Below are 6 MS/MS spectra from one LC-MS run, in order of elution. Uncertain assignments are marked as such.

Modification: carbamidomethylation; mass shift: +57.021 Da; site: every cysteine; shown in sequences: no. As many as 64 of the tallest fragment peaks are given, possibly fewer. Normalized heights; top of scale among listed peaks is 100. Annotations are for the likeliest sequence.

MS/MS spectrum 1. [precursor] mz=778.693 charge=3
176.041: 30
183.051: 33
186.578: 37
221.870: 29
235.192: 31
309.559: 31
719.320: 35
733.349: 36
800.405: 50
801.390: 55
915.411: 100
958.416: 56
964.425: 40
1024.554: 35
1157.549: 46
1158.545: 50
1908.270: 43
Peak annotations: y7 800.405; y10 +EID 1157.549; b9 915.411; y14-H2O(2+) 801.390; y10 iso1 1158.545
Possible identities:
1. RM(+15.99)PGAADEAYVEIDPDNGEIR, weak, 60%

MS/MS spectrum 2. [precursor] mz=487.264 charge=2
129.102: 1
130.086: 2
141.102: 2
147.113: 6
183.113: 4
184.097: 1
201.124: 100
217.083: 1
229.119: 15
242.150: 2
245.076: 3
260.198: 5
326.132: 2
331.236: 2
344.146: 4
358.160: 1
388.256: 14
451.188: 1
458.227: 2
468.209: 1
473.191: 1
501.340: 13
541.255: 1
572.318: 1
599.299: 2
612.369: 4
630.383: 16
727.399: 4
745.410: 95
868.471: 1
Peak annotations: y1 +K 147.113; y2 +I 260.198; y3 +A 331.236; y4 +G 388.256; y5 +L 501.340; y6 +E 630.383; y7 +D 745.410; b2 +DL 229.119; b3 +D 344.146; b4 +E 473.191; y1-H2O 129.102; y1-NH3 130.086; y6-H2O 612.369; y7-H2O 727.399; b3-H2O 326.132; a2 201.124; DE-CO internal 217.083; LGA internal 242.150; DE internal 245.076; LDE internal 358.160
Possible identities:
1. DLDELGAIK, very strong, 99%
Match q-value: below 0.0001 | Organism: Ferrimicrobium acidiphilum

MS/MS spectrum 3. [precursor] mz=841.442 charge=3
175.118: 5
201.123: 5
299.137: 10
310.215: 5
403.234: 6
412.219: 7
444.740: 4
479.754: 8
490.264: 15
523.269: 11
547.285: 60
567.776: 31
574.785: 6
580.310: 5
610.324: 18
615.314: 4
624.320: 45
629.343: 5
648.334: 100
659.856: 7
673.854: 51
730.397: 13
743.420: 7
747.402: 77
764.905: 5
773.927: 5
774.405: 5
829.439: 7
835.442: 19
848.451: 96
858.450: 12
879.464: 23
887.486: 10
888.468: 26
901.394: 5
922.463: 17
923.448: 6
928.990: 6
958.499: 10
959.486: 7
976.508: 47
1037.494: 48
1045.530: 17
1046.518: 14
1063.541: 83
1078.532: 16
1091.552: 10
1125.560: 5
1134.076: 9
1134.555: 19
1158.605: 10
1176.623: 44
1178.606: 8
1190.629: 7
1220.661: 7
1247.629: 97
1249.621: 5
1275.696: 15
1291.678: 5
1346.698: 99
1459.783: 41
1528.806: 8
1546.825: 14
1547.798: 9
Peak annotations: y1 +R 175.118; y3 +VE 403.234; y4 +S 490.264; y5 +G 547.285; y6 +T 648.334; y7 +V 747.402; y8 +T 848.451; y9 +Q 976.508; y10 +S 1063.541; y11 +L 1176.623; y12 +V 1275.696; y14(2+) +PI 743.420; y21(2+) 1134.076; b9 922.463; b10 +D 1037.494; b11 +P 1134.555; b11(2+) 567.776; b12 +I 1247.629; b12(2+) 624.320; b13 +V 1346.698; b13(2+) 673.854; b14 +L 1459.783; b14(2+) 730.397; b15 +S 1546.825; b17(2+) +QT 888.468; y9-H2O 958.499; y9-NH3 959.486; y9-H2O(2+) 479.754; y10-H2O 1045.530; y10-NH3 1046.518; y10-H2O(2+) 523.269; y11-H2O 1158.605; y12-H2O(2+) 629.343; y21-NH3(2+) 1125.560; b12-H2O(2+) 615.314; b15-H2O 1528.806; b15-H2O(2+) 764.905; b17-H2O(2+) 879.464; b18-H2O(2+) 928.990; precursor-H2O(3+) 835.442; VT internal 201.123; PIV internal 310.215
Possible identities:
1. GVVTEDAHIDPIVLSQTVTGSVER, very strong, 99%
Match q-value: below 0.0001 | Organism: Ferrimicrobium acidiphilum

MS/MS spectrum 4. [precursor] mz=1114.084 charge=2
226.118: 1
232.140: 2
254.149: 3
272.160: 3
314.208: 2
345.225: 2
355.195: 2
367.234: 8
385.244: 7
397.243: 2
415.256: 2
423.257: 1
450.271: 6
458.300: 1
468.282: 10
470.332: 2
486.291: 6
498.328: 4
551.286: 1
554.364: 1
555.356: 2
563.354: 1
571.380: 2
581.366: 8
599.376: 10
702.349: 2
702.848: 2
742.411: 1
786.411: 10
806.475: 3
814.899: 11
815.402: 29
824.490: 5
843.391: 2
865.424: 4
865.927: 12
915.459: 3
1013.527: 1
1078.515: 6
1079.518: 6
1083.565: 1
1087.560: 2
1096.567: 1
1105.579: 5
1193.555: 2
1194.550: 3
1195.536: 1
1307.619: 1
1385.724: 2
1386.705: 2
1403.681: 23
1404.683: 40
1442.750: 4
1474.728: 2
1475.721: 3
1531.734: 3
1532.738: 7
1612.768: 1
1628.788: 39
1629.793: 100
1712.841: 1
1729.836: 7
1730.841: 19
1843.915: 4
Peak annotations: y2 +GR 232.140; y3 +L 345.225; y7 786.411; y8 +E 915.459; y9 +Y 1078.515; y12 +PLD 1403.681; y12(2+) 702.349; y13 +A 1474.728; y14 +G 1531.734; y15 +P 1628.788; y15(2+) 814.899; y16 +T 1729.836; y16(2+) 865.424; b3 +AIS 272.160; b4 +L 385.244; b5 +L 498.328; b6 +T 599.376; b9 +PGA 824.490; b3-H2O 254.149; b4-H2O 367.234; b6-H2O 581.366; b9-H2O 806.475; a5 470.332; a6 571.380; precursor-NH3(2+) 1105.579; PGA internal 226.118; ISL internal 314.208; SLLT internal 415.256; PGAPLD internal 551.286; y12(2+) iso1 702.848; y9 iso1 1079.518; y13 iso1 1475.721
Possible identities:
1. AISLLTPGAPLDYEPQSELGR, very strong, 99%
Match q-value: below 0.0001 | Organism: Ferrimicrobium acidiphilum

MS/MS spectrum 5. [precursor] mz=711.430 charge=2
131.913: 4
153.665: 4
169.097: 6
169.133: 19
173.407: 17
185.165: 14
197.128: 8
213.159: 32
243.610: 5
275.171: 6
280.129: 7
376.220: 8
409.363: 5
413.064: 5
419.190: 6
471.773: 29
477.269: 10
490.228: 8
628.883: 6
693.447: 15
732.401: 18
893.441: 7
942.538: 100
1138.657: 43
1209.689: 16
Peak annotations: y7 732.401; y9 +PI 942.538; y9(2+) 471.773; y11 +PV 1138.657; y12 +A 1209.689; b2 +VL 213.159; a2 185.165; AP internal 169.097; PV-CO internal 169.133; PV internal 197.128
Possible identities:
1. VLAPVPIWGVATAK, strong, 90%
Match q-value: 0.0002 | Organism: Ferrimicrobium acidiphilum

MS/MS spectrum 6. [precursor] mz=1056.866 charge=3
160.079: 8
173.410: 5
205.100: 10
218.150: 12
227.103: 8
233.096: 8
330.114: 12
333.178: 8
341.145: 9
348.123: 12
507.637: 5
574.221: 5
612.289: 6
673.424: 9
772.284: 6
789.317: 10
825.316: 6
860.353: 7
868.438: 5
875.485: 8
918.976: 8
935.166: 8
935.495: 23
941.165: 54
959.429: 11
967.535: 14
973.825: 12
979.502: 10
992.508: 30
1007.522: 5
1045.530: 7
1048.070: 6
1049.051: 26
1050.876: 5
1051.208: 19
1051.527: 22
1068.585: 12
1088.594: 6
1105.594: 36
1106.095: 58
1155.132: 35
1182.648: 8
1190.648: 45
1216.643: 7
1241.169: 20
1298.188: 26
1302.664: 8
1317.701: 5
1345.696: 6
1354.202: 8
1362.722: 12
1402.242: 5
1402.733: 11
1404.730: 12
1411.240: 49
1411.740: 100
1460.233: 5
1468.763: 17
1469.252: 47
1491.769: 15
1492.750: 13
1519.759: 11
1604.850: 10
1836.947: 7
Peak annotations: y2 +AK 218.150; y3 +D 333.178; y6 +KVI 673.424; y8 +SD 875.485; y10 +NV 1088.594; y11 +Q 1216.643; y12 +T 1317.701; y13 +S 1404.730; y14 +S 1491.769; y15 +L 1604.850; y16(2+) +M 868.438; y17 +T 1836.947; y17(2+) 918.976; y18(2+) +F 992.508; y19(2+) +L 1049.051; y20(2+) +L 1105.594; y21(2+) +V 1155.132; y22(2+) +A 1190.648; y23(2+) +T 1241.169; y24(2+) +N 1298.188; y25(2+) +E 1362.722; y26(2+) +P 1411.240; y26(3+) 941.165; y27(2+) +D 1468.763; y27(3+) 979.502; b2 +MT 233.096; b3 +D 348.123; b5 +PE 574.221; b7 +NT 789.317; b8 +A 860.353; b9 +V 959.429; y25-NH3(2+) 1354.202; y26-H2O(2+) 1402.242; y26-NH3(2+) 1402.733; y27-NH3(2+) 1460.233; b3-H2O 330.114; b7-NH3 772.284; a2 205.100; precursor-H2O(3+) 1050.876; PE internal 227.103; PEN internal 341.145; precursor-H2O(3+) iso1 1051.208; y20(2+) iso1 1106.095; y26(2+) iso1 1411.740; y27(2+) iso1 1469.252
Possible identities:
1. MTDPENTAVLLFTMLSSTQNVSDKVIDAK, very strong, 99%
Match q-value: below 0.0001 | Organism: Ferrimicrobium acidiphilum

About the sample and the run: The sample was sourced from Ferrimicrobium acidiphilum DSM 19497. Experimental condition: strain: DSM 19497; material: cells. The proteins underwent trypsin digestion. MS/MS on Orbitrap Fusion, fragmentation by HCD.